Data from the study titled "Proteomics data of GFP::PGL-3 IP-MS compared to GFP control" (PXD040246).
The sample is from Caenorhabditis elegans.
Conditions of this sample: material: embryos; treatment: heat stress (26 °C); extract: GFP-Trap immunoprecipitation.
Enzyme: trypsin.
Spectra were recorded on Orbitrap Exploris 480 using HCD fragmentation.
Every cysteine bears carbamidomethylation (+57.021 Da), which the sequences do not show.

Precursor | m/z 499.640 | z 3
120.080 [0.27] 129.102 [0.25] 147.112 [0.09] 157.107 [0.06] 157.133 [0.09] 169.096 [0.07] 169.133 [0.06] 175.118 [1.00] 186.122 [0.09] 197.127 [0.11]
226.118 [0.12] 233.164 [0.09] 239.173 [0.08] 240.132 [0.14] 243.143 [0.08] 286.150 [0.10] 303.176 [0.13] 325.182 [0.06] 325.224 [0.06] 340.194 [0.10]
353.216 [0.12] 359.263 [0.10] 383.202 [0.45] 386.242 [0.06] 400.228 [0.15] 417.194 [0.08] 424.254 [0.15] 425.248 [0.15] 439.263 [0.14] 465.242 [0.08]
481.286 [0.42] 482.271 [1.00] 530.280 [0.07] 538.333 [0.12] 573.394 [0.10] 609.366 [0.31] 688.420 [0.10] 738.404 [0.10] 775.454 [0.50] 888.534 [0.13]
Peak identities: 147.112 y1 +K, 359.263 y3 +LV, 573.394 y5 +TI, 688.420 y6 +D, 775.454 y7 +S, 888.534 y8 +I, 186.122 b2 +GK, 425.248 b5 +PAA, 538.333 b6 +I, 609.366 b7 +A, 129.102 y1-H2O, 169.096 b2-NH3, 353.216 b8-NH3^2, 240.132 int PAA, 417.194 int ISDT, 424.254 int PAAIA
Peptide matches: {"GKPAAIAISDTILVK": 0.99}
Mods: none; Calculated mass: 1495.8974 Da; Matched intensity: 34%; From protein: FACT complex subunit spt-16 (spt-16, Q9N5R9); Position in protein: 395-409; Protein's organism: Caenorhabditis elegans; Observed mass: 1495.898 Da; Order not fixed by the main ion series: G1-K2, P3-A5, T11-I12, L13-V14